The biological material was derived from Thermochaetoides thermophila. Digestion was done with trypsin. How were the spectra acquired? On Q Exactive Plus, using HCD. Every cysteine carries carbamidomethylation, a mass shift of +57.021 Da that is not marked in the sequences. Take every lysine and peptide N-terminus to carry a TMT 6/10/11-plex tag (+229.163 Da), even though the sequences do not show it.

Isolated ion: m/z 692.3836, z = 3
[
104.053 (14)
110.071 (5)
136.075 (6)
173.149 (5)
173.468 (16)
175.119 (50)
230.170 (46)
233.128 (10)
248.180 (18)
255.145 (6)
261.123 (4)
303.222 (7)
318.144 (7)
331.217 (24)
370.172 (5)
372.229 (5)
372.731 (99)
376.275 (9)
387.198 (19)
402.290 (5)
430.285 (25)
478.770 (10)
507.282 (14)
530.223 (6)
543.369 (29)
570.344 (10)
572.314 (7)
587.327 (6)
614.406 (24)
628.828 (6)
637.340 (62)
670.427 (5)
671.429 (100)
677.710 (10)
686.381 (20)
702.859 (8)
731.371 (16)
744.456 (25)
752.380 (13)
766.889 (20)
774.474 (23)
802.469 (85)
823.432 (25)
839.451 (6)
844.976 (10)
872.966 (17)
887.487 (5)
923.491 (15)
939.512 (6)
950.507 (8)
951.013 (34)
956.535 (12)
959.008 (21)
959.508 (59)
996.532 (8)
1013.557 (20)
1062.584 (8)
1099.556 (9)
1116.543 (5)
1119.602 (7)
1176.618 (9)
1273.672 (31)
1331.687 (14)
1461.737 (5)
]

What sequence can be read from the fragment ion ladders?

Precursor at m/z 692.3836 and 3+, hence neutral mass 2074.129 Da.

The y series goes from the C-terminus, and its starting value is water plus a proton (19.018):
y1 175.119: +156.101 = R
y3 387.198: +212.079 = maybe D + P; order not shown
y4 744.456: +357.258 = K(+229.16)
y6 956.535: +212.079 = maybe D + P; order not shown
y7 1013.557: +57.022 = G
y8 1176.618: +163.061 = Y
y9 1273.672: +97.054 = P
y11 1461.737: +188.065 = maybe G + M, or S + T; order not shown
The gap from the last y ion to the whole peptide (MH+) is 613.40, which corresponds to an unassigned stretch

Here is the b series, read from the N-terminus and starting from a proton (1.007):
b1 331.217: +330.210 = T with the terminal +229.16
b2 430.285: +99.068 = V
b3 543.369: +113.084 = L/I
b4 614.406: +71.037 = A
b5 671.429: +57.023 = G
b6 802.469: +131.040 = M
b8 1062.584: +260.115 = maybe L/I + M(+15.99), or P + Y; order not shown
b9 1119.602: +57.018 = G
b11 1331.687: +212.085 = maybe D + P; order not shown

From these steps alone: TVLAGMPYG(212.085 Da)K(212.079 Da)R. Any L could be I.

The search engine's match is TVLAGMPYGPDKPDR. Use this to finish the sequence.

The gap of 212.085 is PD, calculated 212.080.
The gap of 212.079 is PD, calculated 212.080.
Its calculated mass is 2074.129 Da, and the precursor gives 2074.129.

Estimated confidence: very strong
Annotated peaks: y1 +R 175.12, y3 +PD 387.20, y4 +K 744.46, y4^2 372.73, y6 +PD 956.54, y6^2 478.77, y7 +G 1013.56, y7^2 507.28, y8 +Y 1176.62, y9 +P 1273.67, y9^2 637.34, y10^2 +M 702.86, y11 +G 1461.74, y11^2 731.37, y12^2 +A 766.89, y13^2 +L 823.43, y14^2 +V 872.97, b1 +T 331.22, b2 +V 430.29, b3 +L 543.37, b4 +A 614.41, b5 +G 671.43, b6 +M 802.47, b8 +PY 1062.58, b9 +G 1119.60, b11 +PD 1331.69, b12^2 +K 844.98, b14^2 +PD 951.01, y3-17 370.17, y6-17 939.51, y7-17 996.53, y9-17^2 628.83, a1 303.22, a2 402.29, a6 774.47, parent-18^3 686.38, internal PY-28 233.13, internal PY 261.12, internal PYG 318.14, internal PYGPD 530.22, internal PDK 570.34, internal PYGPDK 887.49, immonium M 104.05, immonium Y 136.08, cleaved tag 230.17